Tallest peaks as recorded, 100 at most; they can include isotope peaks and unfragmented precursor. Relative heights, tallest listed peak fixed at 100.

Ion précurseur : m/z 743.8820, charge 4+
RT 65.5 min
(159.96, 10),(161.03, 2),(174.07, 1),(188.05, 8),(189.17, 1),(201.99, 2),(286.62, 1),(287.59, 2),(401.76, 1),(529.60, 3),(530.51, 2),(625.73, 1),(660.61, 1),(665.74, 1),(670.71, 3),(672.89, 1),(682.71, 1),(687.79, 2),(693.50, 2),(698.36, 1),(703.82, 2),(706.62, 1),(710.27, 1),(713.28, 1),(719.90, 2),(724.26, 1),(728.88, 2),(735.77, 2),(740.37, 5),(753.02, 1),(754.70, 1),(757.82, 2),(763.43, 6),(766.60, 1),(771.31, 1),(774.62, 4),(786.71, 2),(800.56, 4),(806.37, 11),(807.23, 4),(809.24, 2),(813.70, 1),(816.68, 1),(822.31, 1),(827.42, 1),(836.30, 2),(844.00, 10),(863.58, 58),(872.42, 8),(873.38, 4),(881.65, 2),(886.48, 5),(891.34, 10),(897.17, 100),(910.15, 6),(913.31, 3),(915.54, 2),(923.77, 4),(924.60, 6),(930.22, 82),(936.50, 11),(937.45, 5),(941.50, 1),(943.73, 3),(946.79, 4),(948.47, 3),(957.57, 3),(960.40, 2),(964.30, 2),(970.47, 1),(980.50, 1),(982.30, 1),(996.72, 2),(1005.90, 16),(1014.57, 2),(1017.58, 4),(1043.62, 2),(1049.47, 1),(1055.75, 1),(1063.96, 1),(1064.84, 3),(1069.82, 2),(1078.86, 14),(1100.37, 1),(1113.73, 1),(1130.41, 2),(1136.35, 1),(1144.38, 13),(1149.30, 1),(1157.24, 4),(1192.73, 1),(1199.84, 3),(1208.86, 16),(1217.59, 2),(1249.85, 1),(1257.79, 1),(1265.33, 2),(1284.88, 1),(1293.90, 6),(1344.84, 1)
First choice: SVVTGIEMFHKQLERAEAGDNMGALIR (very strong)
Molecular formula: C127H210N38O40S2 | Theoretical neutral mass: 2971.5008 Da | Precursor mass error: -0.6 ppm | Cleavages seen: 8 of 26 | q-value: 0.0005 | Protein match: Elongation factor Tu (TUFM, A0ABM5GSM8) | Precursor neutral mass: 2971.499 Da | Residues the ladder does not order: S1-T4, F9-E17, A18-D20, M22-R27
Ion assignments:
- 774.62: y7+
- 1017.58: y10+
- 1078.86: y19++
- 1144.38: y20++
- 1208.86: y21++
- 806.37: y21+++
- 844.00: y22+++
- 1293.90: y23++
- 1157.24: b21++
- 863.58: y16-H2O++
- 1005.90: b18-NH3++
- 936.50: y17++ or a9+

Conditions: Source organism: Pogona vitticeps. Tissue homogenized in RIPA buffer with protease inhibitors, trypsin digestion, nanoLC C18 60 min gradient, Orbitrap Fusion Lumos positive DDA, HCD with ion-trap MS2, label-free quantification, Mascot search. Digestion: trypsin. Recorded on Orbitrap Fusion Lumos. Low-resolution MS/MS; allow 0.5 m/z on fragment masses.